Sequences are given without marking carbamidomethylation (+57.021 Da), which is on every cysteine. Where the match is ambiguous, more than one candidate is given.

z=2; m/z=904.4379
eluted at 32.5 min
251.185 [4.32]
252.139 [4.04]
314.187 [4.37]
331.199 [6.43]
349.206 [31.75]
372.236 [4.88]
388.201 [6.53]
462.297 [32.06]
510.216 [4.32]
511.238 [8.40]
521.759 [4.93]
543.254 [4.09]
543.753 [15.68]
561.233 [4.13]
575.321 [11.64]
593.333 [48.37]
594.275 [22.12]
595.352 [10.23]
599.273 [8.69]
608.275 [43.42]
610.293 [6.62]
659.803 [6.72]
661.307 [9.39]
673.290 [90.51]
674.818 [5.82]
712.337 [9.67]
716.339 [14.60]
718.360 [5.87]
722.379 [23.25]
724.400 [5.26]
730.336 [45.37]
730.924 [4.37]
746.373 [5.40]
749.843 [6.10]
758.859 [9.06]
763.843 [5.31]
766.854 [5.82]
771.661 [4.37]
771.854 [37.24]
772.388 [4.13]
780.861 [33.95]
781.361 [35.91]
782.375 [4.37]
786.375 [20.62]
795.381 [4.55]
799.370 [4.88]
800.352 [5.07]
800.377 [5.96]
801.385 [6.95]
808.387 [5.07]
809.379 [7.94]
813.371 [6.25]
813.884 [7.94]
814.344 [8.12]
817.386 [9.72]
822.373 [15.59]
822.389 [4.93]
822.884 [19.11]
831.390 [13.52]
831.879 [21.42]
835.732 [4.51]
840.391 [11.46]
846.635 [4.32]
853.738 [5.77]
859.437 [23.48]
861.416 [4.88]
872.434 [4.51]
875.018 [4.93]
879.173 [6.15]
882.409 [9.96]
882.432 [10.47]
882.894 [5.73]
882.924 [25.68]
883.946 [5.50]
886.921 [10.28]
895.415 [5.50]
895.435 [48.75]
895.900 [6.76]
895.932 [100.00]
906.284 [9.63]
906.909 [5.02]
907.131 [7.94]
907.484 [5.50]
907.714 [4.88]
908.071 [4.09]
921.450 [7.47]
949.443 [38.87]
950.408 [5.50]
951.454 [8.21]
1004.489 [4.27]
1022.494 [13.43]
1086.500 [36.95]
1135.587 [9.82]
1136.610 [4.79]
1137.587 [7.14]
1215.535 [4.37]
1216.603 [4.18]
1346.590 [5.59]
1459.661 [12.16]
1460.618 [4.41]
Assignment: TREGNDLYHEMITTK (99%)
Calculated monoisotopic mass: 1806.8570 Da
Precursor error: +2.3 ppm
Cleavages seen: 9 of 14
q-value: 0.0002
Observed mass: 1806.861 Da
Residues the ladder does not order: T1-D6
Assignments: 331.199 is y3-H2O, 349.206 is y3, 462.297 is y4, 511.238 is HEMI internal, 543.254 is LYHE internal, 543.753 is b9^2, 575.321 is y5-H2O, 593.333 is y5, 599.273 is b10-H2O^2, 608.275 is b10^2, 673.290 is b6, 722.379 is y6, 730.336 is b12^2, 766.854 is y13-H2O^2, 771.854 is b13-H2O^2, 780.861 is b13^2, 781.361 is b13^2 M+1, 786.375 is b7, 822.373 is b14-H2O^2, 822.884 is b14-NH3^2, 831.390 is b14^2, 859.437 is y7, 895.435 is precursor-H2O^2, 895.932 is precursor-NH3^2, 921.450 is a8, 949.443 is b8, 1004.489 is y8-H2O, 1022.494 is y8, 1086.500 is b9, 1135.587 is y9, 1215.535 is b10, 1346.590 is b11, 1459.661 is b12

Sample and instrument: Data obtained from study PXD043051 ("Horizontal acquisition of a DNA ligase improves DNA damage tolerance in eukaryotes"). The sample is from Adineta vaga. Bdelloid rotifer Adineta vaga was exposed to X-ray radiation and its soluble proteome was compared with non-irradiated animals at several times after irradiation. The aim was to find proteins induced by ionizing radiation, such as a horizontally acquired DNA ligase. Sample details: material: whole animal soluble protein extract. Protease: trypsin. Acquired on timsTOF Pro.